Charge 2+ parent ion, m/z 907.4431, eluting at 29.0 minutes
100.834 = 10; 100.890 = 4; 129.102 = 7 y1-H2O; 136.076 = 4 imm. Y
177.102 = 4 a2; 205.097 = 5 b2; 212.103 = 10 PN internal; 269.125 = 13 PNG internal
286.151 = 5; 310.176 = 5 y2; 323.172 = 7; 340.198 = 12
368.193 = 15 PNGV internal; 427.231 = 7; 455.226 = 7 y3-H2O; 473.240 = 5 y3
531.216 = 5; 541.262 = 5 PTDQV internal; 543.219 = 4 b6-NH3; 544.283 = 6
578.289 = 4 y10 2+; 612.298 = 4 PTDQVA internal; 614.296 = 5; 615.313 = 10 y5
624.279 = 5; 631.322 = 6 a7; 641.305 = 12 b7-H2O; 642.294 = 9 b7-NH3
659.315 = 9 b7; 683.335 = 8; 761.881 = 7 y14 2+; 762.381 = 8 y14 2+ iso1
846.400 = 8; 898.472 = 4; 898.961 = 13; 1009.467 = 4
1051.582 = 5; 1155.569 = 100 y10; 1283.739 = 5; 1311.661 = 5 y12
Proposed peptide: GFSPNGVPTDQVAAYYK (confidence 99%)
Mods: none
Precursor mass error: +1.9 ppm
Bonds covered: 7 of 16
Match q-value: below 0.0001
From protein: NADH:flavin oxidoreductase/NADH oxidase (Amuc_1951, B2UNP8)
Residues: 27-43
Organism: Akkermansia muciniphila
Observed mass: 1812.872 Da
Order not fixed by the main ion series: G1-F2, P4-N5, G6-V7, P8-V12, Y16-K17

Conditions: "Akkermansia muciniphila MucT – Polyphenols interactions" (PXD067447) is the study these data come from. Source species: Akkermansia muciniphila ATCC BAA-835. Conditions of this sample: strain: MucT (ATCC BAA-835); material: cells; medium: basal medium; treatment: vehicle control; time: 21 h. Proteolysis: trypsin. The instrument in this experiment was Orbitrap Exploris 480; ions were fragmented by HCD.